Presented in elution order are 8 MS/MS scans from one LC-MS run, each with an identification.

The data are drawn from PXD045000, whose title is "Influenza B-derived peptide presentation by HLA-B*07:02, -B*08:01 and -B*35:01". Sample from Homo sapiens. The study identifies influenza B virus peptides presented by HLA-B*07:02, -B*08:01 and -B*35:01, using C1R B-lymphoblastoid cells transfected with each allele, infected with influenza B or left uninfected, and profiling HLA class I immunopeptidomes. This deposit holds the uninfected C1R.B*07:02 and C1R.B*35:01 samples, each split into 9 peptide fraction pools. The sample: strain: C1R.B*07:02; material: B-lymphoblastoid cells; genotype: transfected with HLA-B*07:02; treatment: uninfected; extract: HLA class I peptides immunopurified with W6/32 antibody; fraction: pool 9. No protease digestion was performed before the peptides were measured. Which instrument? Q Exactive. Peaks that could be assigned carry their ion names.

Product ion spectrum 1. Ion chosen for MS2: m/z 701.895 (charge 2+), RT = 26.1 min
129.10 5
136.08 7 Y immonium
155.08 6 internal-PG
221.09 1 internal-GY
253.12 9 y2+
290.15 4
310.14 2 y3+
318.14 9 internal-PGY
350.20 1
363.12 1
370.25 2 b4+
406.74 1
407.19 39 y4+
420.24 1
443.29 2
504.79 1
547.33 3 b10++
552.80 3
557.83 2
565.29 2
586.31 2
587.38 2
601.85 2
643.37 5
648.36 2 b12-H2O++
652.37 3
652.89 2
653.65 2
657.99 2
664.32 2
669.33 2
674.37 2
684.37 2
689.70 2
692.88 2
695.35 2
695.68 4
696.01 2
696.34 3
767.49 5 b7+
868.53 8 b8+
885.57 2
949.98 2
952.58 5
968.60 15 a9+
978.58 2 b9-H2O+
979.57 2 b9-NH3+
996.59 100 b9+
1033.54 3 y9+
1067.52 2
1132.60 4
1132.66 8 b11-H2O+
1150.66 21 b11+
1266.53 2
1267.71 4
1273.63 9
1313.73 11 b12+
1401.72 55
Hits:
  AAKVRIQTQPGYA, probability 99%
Elemental formula: C62H103N19O18
Calculated monoisotopic mass: 1401.7728 Da
Precursor neutral mass: 1401.775 Da
Order not shown by the fragments: A1-V4, R5-Q7

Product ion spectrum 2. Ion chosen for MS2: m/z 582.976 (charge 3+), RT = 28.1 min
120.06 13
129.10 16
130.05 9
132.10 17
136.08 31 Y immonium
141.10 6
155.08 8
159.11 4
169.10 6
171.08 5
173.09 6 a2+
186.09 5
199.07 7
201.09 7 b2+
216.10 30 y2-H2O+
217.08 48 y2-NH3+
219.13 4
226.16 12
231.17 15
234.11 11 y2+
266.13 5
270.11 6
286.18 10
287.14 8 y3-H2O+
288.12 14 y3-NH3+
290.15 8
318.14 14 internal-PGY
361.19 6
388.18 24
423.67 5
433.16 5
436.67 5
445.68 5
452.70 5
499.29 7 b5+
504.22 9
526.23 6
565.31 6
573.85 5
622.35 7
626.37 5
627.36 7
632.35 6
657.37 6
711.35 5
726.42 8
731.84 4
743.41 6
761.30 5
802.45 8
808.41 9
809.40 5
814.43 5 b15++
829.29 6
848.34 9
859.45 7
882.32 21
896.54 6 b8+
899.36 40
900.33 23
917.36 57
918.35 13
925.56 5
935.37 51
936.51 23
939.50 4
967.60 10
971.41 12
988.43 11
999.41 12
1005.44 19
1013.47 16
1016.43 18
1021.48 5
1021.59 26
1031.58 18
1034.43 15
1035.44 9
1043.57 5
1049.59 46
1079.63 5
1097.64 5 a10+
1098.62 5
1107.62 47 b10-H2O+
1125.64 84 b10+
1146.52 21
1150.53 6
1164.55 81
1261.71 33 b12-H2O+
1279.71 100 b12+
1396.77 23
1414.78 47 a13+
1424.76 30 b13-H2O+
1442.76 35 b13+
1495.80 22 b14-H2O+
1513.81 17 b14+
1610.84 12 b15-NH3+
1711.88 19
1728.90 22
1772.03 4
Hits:
  EAAKVRIQTQPGYANT, probability 99%
Elemental formula: C75H123N23O25
Calculated monoisotopic mass: 1745.9060 Da
Precursor neutral mass: 1745.906 Da
Order not shown by the fragments: E1-A2, A3-V5, R6-Q8, T9-Q10, P11-G12

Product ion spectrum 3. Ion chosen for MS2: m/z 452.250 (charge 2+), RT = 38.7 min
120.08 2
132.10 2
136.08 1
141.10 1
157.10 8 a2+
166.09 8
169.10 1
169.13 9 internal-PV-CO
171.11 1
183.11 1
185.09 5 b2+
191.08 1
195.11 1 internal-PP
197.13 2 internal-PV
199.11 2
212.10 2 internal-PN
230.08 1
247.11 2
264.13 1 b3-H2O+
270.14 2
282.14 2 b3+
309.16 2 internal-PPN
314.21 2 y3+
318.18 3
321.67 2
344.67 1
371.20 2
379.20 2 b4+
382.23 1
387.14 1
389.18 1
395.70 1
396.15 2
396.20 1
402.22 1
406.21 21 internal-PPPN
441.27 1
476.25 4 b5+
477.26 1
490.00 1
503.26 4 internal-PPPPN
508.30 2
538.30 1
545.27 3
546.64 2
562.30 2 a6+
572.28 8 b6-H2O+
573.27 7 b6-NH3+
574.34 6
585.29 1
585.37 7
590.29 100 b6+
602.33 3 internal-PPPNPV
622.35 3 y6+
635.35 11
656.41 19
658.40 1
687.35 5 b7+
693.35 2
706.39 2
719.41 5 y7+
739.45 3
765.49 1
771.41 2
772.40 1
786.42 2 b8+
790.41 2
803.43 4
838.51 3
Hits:
  SPPPPNPVV, probability 99%
Elemental formula: C42H66N10O12
Calculated monoisotopic mass: 902.4862 Da
Precursor neutral mass: 902.485 Da
Order not shown by the fragments: S1-P2

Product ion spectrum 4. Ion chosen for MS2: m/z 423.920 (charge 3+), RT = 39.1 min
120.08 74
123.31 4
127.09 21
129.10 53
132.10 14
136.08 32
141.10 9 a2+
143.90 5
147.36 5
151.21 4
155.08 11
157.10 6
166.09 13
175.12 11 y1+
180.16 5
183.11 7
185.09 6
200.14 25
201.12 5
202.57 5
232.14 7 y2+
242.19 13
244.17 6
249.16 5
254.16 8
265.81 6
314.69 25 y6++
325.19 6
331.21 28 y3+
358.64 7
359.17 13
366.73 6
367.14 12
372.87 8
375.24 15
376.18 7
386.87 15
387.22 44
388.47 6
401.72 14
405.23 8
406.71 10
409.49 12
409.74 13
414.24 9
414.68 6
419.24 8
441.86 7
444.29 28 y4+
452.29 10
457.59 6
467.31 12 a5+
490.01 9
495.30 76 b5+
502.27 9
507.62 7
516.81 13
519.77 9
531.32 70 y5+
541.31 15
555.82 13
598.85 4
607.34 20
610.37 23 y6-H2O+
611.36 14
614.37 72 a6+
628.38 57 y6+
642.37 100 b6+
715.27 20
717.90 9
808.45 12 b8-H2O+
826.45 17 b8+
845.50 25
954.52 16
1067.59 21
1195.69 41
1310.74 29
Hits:
  APRAVFPSIVGR, probability 98%
Elemental formula: C58H96N18O14
Calculated monoisotopic mass: 1268.7353 Da
Precursor neutral mass: 1268.738 Da
Order not shown by the fragments: A1-V5

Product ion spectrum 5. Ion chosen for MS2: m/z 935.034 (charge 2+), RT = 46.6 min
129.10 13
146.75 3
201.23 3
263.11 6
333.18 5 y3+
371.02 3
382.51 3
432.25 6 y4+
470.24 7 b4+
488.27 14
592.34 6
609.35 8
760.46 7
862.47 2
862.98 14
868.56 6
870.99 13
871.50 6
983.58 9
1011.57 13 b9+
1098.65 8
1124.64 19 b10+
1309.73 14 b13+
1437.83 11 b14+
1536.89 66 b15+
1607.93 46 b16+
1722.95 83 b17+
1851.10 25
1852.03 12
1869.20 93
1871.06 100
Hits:
  SPERPFLAILGGAKVADK, probability 90%
Elemental formula: C85H141N23O24
Calculated monoisotopic mass: 1868.0520 Da
Precursor neutral mass: 1868.053 Da
Order not shown by the fragments: S1-R4, P5-I9, G11-A13

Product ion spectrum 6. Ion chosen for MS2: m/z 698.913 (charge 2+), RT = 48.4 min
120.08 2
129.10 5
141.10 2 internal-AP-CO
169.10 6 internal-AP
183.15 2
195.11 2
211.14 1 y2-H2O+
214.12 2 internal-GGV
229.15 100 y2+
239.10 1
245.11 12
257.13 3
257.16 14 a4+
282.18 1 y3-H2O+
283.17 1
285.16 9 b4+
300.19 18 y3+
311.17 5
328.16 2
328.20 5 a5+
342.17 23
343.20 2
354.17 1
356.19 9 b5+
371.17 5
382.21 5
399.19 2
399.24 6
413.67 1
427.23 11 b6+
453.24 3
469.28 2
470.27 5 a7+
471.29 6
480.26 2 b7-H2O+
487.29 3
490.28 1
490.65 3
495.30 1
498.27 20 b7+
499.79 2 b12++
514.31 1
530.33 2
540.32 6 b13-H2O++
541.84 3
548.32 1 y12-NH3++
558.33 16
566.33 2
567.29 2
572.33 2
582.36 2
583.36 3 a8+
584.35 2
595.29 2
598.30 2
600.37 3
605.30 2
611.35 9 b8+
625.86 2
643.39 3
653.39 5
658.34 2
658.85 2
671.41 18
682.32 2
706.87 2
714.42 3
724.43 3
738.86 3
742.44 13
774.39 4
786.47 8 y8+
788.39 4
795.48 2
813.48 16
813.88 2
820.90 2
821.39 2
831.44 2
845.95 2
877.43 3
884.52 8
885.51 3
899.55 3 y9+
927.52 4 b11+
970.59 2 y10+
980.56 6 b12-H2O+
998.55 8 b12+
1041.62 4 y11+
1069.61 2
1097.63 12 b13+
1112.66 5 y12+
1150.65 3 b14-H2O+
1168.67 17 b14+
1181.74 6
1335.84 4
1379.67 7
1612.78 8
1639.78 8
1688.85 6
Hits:
  AGGVAAAISKTAVAPI, probability 99%
Elemental formula: C62H109N17O19
Calculated monoisotopic mass: 1395.8086 Da
Precursor neutral mass: 1395.811 Da
Order not shown by the fragments: A1-V4, S9-T11, P15-I16

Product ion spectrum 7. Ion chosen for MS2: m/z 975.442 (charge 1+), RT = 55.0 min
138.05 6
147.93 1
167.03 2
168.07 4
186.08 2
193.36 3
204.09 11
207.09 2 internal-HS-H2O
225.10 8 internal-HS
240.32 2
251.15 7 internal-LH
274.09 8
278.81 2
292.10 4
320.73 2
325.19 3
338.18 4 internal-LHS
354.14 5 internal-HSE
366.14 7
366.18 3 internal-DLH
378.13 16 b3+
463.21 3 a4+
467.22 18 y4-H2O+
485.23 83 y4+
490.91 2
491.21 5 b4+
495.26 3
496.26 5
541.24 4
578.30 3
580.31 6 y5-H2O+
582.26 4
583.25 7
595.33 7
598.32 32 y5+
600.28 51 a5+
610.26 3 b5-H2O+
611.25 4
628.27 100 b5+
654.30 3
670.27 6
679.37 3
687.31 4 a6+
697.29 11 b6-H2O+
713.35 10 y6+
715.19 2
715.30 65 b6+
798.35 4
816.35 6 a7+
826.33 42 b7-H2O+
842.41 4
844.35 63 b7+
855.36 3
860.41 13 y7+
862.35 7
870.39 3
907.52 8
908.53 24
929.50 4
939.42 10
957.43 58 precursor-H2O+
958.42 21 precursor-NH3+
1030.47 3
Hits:
  DFDLHSEL, probability 99%
Elemental formula: C43H62N10O16
Calculated monoisotopic mass: 974.4345 Da
Precursor neutral mass: 974.435 Da
Order not shown by the fragments: none

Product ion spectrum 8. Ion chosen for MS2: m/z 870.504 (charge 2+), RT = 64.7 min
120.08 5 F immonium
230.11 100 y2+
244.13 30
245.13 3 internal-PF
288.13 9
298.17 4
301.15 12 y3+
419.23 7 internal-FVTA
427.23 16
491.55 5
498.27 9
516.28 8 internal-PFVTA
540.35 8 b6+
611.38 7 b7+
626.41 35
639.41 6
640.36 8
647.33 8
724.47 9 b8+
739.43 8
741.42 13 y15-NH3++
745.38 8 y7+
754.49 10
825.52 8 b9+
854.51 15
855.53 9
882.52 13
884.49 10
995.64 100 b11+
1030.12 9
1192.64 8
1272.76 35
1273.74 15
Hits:
  VAAKVAALTGLPFVTAPN, probability 90%
Elemental formula: C81H134N20O22
Calculated monoisotopic mass: 1738.9982 Da
Precursor neutral mass: 1738.993 Da
Order not shown by the fragments: V1-A6, G10-L11, P12-T15, P17-N18